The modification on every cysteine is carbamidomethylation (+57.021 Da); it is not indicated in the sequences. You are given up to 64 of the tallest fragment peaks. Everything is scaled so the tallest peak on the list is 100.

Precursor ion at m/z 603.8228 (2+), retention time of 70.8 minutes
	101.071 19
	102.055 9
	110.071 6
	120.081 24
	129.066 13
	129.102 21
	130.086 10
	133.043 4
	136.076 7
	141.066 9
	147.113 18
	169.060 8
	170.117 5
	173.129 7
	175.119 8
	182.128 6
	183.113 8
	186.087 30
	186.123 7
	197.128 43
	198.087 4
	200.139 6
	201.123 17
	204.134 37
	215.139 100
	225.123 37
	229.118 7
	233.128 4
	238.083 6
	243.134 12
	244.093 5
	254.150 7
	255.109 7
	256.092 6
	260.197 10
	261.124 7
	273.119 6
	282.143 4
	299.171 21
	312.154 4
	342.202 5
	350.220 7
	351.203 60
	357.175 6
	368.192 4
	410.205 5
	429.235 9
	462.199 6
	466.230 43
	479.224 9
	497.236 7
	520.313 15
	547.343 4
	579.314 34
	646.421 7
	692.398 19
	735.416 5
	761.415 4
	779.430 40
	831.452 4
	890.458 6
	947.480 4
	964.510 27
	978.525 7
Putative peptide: ELGQSLLDFGK (very high, 99%)
Chemical formula: C54H87N13O18
Intensity explained: 74%
Bonds covered: 8 of 10
Observed mass: 1205.631 Da
Stretches of unproven order: E1-L2, G3-Q4
Annotation: 101.07 -> imm. Q, 102.06 -> a1, 120.08 -> imm. F, 129.10 -> y1-H2O, 130.09 -> y1-NH3, 147.11 -> y1, 173.13 -> internal SL-CO, 183.11 -> internal SL-H2O, 186.09 -> internal GQ, 186.12 -> y2-H2O, 201.12 -> internal SL, 204.13 -> y2, 215.14 -> a2, 225.12 -> b2-H2O, 229.12 -> internal LD, 243.13 -> b2, 255.11 -> internal GQS-H2O, 273.12 -> internal GQS, 282.14 -> b3-H2O, 299.17 -> internal LGQ, 342.20 -> internal LLD, 351.20 -> y3, 410.21 -> b4-H2O, 429.24 -> internal SLLD, 466.23 -> y4, 497.24 -> b5-H2O, 579.31 -> y5, 692.40 -> y6, 761.42 -> y7-H2O, 779.43 -> y7, 890.46 -> y8-NH3, 947.48 -> y9-NH3, 964.51 -> y9

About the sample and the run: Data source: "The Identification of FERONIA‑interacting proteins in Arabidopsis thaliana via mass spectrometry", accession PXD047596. The sample originates from Arabidopsis thaliana. enzyme=trypsin. Peptides were fragmented with HCD and the spectra were recorded on Q Exactive HF-X.